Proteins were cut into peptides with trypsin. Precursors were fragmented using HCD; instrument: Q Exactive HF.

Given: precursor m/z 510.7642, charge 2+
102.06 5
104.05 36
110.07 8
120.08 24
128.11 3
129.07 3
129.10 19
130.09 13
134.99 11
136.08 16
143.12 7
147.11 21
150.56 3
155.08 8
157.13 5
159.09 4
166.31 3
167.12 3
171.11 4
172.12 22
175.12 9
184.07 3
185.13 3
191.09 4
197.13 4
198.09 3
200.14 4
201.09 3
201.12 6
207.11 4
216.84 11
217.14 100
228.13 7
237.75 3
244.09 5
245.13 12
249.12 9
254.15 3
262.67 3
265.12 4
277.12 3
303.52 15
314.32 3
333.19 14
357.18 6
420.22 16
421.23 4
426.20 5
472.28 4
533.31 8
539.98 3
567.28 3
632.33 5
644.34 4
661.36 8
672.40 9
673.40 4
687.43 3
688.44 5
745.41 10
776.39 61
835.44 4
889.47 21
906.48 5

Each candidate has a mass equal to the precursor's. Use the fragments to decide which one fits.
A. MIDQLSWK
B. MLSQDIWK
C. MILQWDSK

Answer: A (MIDQLSWK). Matched b and y ion counts: 8 for A, 5 for B and 4 for C.

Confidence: 99%
Fragment ions: y(1) at 147.11 | y(2) at 333.19 | y(3) at 420.22 | y(4) at 533.31 | y(5) at 661.36 | y(6) at 776.39 | y(7) at 889.47 | b(2) at 245.13 | y(1)-H2O at 129.10 | y(1)-NH3 at 130.09 | y(5)-NH3 at 644.34 | a(2) at 217.14 | internal LS at 201.12 | internal DQ at 244.09 | internal IDQ at 357.18 | imm M at 104.05 | imm W at 159.09